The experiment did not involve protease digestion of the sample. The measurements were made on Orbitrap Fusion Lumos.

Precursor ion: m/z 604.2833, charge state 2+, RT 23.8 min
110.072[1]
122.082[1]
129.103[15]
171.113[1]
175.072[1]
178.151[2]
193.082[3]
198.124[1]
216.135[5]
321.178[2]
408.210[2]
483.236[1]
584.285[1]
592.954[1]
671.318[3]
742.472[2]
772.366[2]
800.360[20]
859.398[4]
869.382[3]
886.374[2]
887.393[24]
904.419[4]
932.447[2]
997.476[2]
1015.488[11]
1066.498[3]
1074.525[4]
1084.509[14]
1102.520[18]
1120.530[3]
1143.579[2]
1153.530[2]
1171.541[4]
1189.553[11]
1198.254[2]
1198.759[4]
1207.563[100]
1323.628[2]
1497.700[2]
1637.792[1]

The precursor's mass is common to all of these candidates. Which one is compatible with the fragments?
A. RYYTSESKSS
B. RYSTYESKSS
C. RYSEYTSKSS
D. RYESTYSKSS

A, namely RYYTSESKSS. Ion matches (b and y): 10 for A, 8 for B, 7 for C and 7 for D.

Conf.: 99%
Assignments:
y2-H2O 175.072
y2 193.082
y3 321.178
y4 408.210
b3 483.236
b4 584.285
b5 671.318
a6 772.366
b6 800.360
a7 859.398
b7-H2O 869.382
b7 887.393
b8-H2O 997.476
b8 1015.488
a9 1074.525
b9-H2O 1084.509
b9 1102.520
precursor 1207.563